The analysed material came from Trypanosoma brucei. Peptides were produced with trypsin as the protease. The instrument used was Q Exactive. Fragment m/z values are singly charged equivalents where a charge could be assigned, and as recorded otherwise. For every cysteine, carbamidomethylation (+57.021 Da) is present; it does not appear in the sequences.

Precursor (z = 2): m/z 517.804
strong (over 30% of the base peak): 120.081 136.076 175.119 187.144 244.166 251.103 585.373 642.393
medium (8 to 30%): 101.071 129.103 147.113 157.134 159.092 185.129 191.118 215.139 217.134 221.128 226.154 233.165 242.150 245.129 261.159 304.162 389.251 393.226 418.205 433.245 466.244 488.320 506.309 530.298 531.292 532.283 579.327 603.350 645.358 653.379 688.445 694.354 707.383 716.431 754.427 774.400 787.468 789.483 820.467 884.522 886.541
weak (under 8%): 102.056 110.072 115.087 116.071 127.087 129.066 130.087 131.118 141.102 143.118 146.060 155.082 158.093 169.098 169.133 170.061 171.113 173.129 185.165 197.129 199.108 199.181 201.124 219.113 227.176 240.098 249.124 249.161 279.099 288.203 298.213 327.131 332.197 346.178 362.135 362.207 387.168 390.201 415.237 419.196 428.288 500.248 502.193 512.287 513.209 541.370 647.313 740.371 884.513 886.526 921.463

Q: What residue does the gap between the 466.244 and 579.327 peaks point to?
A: Here the gap is 113.083, a match for leucine or isoleucine (L/I) with its residue mass of 113.084.

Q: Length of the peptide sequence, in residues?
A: Residues: 9.

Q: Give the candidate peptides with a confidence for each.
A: TLLQLFSGR
P(correct): 0.99

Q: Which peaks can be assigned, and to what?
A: 175.119 y1, 466.244 y4, 579.327 y5, 707.383 y6, 820.467 y7, 215.139 b2, 716.431 b6, 158.093 y1-NH3, 197.129 b2-H2O, 187.144 a2, 101.071 Q immonium, 120.081 F immonium